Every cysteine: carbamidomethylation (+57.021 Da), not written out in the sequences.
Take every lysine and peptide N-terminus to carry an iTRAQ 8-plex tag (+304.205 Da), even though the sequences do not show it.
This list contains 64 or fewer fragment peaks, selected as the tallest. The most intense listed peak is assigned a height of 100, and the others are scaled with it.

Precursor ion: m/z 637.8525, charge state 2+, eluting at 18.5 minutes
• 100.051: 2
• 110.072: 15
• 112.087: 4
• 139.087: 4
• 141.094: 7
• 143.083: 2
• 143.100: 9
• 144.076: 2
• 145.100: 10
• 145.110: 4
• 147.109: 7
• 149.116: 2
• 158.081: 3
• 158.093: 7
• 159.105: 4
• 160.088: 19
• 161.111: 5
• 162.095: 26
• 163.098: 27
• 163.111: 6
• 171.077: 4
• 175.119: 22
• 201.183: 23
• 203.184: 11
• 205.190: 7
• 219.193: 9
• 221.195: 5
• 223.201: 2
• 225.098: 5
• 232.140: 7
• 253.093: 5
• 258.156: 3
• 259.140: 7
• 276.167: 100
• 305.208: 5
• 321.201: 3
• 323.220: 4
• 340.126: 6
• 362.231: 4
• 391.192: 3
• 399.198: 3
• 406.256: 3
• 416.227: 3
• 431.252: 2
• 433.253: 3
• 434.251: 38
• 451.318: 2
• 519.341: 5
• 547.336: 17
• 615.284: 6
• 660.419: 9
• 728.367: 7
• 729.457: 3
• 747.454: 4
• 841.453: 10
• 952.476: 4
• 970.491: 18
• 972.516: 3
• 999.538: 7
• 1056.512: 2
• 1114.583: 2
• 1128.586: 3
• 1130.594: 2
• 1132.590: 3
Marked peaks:
175.119,y1
276.167,y2
391.192,y3
615.284,y5
728.367,y6
841.453,y7
434.251,b1
547.336,b2
660.419,b3
747.454,b4
999.538,b6
158.093,y1-NH3
258.156,y2-H2O
259.140,y2-NH3
406.256,a1
519.341,a2
225.098,internal-SH
253.093,internal-HD
340.126,internal-SHD
110.072,Imm-H
112.087,Imm-R-NH3
Possible peptides:
#1 EIISHDTR (0.99)
Modified residues: only the fixed ones
Calculated monoisotopic mass: 1273.6933 Da
Precursor mass error: -2.3 ppm
Intensity explained: 51%
Bonds covered: 7 of 7
Protein match: NADH-cytochrome b5 reductase 3 (CYB5R3, P00387)
Protein positions: 51-58
Organism: Homo sapiens
Observed mass: 1273.690 Da
Residues whose order the peaks leave open: none

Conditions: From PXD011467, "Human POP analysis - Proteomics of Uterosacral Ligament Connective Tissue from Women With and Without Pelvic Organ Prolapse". The biological source of the sample is Homo sapiens. Conditions of this sample: material: uterosacral ligament connective tissue. Digestion protease: trypsin. Source instrument: Q Exactive.